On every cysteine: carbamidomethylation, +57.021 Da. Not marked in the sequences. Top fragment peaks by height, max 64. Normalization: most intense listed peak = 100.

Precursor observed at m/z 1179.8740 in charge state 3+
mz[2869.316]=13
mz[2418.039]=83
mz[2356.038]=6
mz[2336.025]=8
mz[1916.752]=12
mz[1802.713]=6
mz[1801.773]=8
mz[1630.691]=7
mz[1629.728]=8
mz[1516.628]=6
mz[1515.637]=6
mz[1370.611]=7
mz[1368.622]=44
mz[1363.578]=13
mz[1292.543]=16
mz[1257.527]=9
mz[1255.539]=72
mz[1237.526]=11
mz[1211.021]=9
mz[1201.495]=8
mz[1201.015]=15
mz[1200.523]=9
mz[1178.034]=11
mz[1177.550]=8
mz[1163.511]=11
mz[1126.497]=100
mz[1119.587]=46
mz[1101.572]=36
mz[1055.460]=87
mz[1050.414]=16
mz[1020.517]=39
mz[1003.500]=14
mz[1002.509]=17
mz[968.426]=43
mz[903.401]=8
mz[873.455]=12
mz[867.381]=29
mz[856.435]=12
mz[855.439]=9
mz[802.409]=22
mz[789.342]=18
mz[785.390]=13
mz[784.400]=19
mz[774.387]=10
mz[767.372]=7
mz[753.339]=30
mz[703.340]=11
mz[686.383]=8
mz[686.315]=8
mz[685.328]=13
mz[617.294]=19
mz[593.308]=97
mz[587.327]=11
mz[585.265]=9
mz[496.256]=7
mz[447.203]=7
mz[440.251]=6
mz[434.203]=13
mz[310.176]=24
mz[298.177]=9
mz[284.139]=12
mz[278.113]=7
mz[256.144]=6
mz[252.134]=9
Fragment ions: y2 +YK at 310.18, y3 +W at 496.26, y4 +P at 593.31, y5 +C at 753.34, y6 +N at 867.38, y7 +T at 968.43, y8 +S at 1055.46, y9 +A at 1126.50, y10 +E at 1255.54, y11 +L at 1368.62, y21 at 2418.04, b4 at 434.20, b7 +PAT at 703.34, b8 +V at 802.41, b9 +A at 873.46, b10 +F at 1020.52, b11 +V at 1119.59, y10-H2O at 1237.53, y21-H2O++ at 1200.52, y21-NH3++ at 1201.02, b6-NH3 at 585.27, b7-H2O at 685.33, b7-NH3 at 686.32, b8-H2O at 784.40, b8-NH3 at 785.39, b9-H2O at 855.44, b10-H2O at 1002.51, b11-H2O at 1101.57, internal PW-CO at 256.14, internal YN at 278.11, internal PW at 284.14, internal PIS at 298.18, internal PATVA at 440.25, internal PWY at 447.20, internal PATVAF at 587.33, internal PISGFN[Deamidated] at 617.29, b9-H2O isotope at 856.44, b10-H2O isotope at 1003.50
Potential peptides:
1. VGYNPATVAFVPISGFN[Deamidated]GDNM[Oxidation]LEASTNCPWYK selected as M+1: 70%
2. VGYNPATVAFVPISGFNGDN[Deamidated]M[Oxidation]LEASTNCPWYK selected as M+1: 20%
Protein match: Elongation factor 1-alpha (TEF, Q09069) | Protein positions: 180-211

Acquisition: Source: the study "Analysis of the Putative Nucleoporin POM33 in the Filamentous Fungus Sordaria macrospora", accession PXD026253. Species: Sordaria macrospora. Protease used: trypsin. Acquired on Q Exactive HF. Charge deconvolution was applied to those fragments whose charge was readable.